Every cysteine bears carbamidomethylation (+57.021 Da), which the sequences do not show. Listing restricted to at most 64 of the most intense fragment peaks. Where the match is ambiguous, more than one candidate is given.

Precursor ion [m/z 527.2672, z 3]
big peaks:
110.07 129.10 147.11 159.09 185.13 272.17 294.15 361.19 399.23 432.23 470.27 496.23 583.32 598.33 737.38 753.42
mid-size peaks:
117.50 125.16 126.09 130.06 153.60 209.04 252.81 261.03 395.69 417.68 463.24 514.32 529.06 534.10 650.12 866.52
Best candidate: RIEAQTGSGALAMM[Oxidation]K
Confidence: 90%
Alternative assignments: RIEAQTGSGALAM[Oxidation]MK, 10%
Localization is not certain.
Mods: oxidation on M14
Precursor mass error: -3.8 ppm
Matched intensity: 36%
Bonds covered: 6 of 14
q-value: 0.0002
Protein: Alanine--tRNA ligase (alaS, A0A0K2GD80)
Protein positions: 695-709
Neutral mass: 1578.780 Da
Annotated peaks for the leading candidate: y1 (147.11), y2 (294.15), y4 (496.23), b3 (399.23), b4 (470.27), b5 (598.33), y1-18 (129.10), y3-64 (361.19), y4-64 (432.23)

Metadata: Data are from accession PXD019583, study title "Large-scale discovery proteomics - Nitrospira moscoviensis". The biological source of the sample is Nitrospira moscoviensis. Conditions of this sample: run type: fraction series; strain: M-1; genome: NZ_CP011801.1; material: cells; medium: NOB mineral salts medium with nitrite; setting: membrane bioreactor, steady state; extract: soluble protein fraction, high pH reversed-phase fractionated; fraction: high pH fraction 5. The proteins had been digested by trypsin. Analysis was carried out on Q Exactive.